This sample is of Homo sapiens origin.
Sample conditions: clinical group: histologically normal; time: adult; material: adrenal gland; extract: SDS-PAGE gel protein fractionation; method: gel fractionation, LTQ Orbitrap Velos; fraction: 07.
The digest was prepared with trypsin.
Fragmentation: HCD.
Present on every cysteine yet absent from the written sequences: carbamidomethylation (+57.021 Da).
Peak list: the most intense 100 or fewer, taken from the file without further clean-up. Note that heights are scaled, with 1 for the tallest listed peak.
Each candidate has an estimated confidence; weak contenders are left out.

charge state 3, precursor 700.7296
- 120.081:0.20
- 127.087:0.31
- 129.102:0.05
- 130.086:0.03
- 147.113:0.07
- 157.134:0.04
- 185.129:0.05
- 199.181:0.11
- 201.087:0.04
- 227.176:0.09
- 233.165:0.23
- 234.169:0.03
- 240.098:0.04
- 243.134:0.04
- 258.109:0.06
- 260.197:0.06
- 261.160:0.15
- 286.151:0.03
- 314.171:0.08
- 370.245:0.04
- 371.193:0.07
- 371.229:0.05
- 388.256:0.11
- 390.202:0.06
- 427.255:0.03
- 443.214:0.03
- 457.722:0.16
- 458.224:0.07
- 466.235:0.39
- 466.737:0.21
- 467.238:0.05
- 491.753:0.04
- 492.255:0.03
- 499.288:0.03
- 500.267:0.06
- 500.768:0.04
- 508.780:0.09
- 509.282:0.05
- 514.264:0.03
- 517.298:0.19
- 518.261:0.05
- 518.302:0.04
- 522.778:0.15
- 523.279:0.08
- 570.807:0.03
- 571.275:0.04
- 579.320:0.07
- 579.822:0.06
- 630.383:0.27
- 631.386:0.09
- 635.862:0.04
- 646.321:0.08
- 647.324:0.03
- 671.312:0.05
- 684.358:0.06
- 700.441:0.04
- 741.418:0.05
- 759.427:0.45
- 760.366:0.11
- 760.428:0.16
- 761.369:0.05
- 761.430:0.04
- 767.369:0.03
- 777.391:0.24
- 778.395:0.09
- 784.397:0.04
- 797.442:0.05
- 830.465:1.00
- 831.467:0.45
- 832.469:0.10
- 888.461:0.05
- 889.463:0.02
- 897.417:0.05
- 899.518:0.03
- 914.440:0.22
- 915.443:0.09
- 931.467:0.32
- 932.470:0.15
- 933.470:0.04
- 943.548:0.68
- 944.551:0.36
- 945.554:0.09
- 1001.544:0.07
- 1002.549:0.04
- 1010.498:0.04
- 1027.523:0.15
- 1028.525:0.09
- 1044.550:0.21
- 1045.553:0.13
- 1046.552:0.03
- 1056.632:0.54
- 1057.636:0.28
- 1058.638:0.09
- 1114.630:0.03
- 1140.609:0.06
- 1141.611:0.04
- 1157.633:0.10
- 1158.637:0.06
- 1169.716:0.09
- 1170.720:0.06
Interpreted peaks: 120.08 immonium F, 129.10 y1-H2O, 130.09 y1-NH3, 147.11 y1, 157.13 int(LA-CO), 185.13 int(LA), 199.18 int(IL-CO), 201.09 int(AE), 227.18 int(IL), 233.17 a2, 234.17 a2 isotope, 240.10 int(EQ-H2O), 243.13 int(LE), 258.11 int(EQ), 260.20 y2, 261.16 b2, 286.15 int(NK[+43.0058]), 314.17 int(LAE), 370.25 y3-H2O, 371.19 int(LEQ), 371.23 y3-NH3, 388.26 y3, 390.20 b3, 427.26 int(LLAE), 443.21 int(AELE), 457.72 b7-NH3++, 458.22 b7-NH3++ isotope, 466.24 b7++, 466.74 b7++ isotope, 467.24 b7++ 2nd isotope, 499.29 y4-H2O, 500.27 y4-NH3, 514.26 b8-NH3++, 517.30 y4, 518.26 b4, 518.30 y4 isotope, 522.78 b8++, 523.28 b8++ isotope, 570.81 b9-NH3++, 579.32 b9++, 579.82 b9++ isotope, 630.38 y5, 631.39 y5 isotope, 635.86 b10++, 646.32 b5, 647.32 b5 isotope, 741.42 y6-H2O, 759.43 y6, 760.37 b6, 760.43 y6 isotope, 761.37 b6 isotope, 761.43 y6 2nd isotope, 830.47 y7, 831.47 y7 isotope, 832.47 y7 2nd isotope, 914.44 b7-NH3, 915.44 b7-NH3 isotope, 931.47 b7, 932.47 b7 isotope, 933.47 b7 2nd isotope, 943.55 y8, 944.55 y8 isotope, 945.55 y8 2nd isotope, 1027.52 b8-NH3, 1028.53 b8-NH3 isotope, 1044.55 b8, 1045.55 b8 isotope, 1046.55 b8 2nd isotope, 1056.63 y9, 1057.64 y9 isotope, 1058.64 y9 2nd isotope, 1140.61 b9-NH3, 1141.61 b9-NH3 isotope, 1157.63 b9, 1158.64 b9 isotope, 1169.72 y10, 1170.72 y10 isotope
Possible identities:
#1 FLEQQNK[+43.0058]ILLAELEQLK	very strong
PTMs: carbamylation on K7; Formula: C95H158N24O29; Share of listed intensity explained: 87%; Neutral mass: 2099.167 Da